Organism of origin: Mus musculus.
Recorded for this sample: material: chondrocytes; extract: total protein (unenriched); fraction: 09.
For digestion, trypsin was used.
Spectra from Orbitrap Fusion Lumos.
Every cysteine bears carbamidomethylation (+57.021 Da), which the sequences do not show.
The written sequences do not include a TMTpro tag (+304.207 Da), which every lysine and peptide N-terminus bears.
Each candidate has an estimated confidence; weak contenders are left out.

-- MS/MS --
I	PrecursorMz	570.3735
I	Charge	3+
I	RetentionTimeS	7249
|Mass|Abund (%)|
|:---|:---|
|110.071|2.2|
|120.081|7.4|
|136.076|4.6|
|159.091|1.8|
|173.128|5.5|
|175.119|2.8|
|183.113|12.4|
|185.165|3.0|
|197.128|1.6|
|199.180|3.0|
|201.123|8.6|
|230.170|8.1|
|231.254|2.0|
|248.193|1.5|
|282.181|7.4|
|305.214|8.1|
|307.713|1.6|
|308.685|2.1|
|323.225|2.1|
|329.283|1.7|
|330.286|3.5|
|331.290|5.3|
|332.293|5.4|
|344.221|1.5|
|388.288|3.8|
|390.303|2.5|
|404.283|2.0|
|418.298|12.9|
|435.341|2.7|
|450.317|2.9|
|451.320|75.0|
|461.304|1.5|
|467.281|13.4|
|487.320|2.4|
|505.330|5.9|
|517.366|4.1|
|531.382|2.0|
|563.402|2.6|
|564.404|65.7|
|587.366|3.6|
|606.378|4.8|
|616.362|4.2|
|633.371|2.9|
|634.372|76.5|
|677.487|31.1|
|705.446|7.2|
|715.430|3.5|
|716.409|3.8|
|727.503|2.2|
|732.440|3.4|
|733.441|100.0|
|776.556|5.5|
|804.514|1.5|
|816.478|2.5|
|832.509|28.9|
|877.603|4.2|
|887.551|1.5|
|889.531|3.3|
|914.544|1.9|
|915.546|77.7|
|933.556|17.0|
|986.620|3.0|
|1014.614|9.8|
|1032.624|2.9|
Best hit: LSEVVTVILK
Estimated probability: 0.99
Alternative assignments: none
PTMs: only the fixed ones
Theoretical neutral mass: 1708.0996 Da
Precursor mass error: -0.5 ppm
Share of listed intensity explained: 81%
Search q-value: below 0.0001
Protein match: Tubulin-specific chaperone D (Tbcd, Q8BYA0)
Residues: 439-448
Taxon: Mus musculus
Stretches of unproven order: none
Fragment assignments: 173.128 [int VT-CO], 183.113 [int VT-H2O], 201.123 [int VT], 305.214 [tag ion], 390.303 [a1], 418.298 [b1], 451.320 [y1], 487.320 [b2-H2O], 505.330 [b2], 564.404 [y2], 606.378 [a3], 616.362 [b3-H2O], 634.372 [b3], 677.487 [y3], 705.446 [a4], 715.430 [b4-H2O], 733.441 [b4], 776.556 [y4], 804.514 [a5], 832.509 [b5], 877.603 [y5], 915.546 [b6-H2O], 933.556 [b6], 1014.614 [b7-H2O], 1032.624 [b7]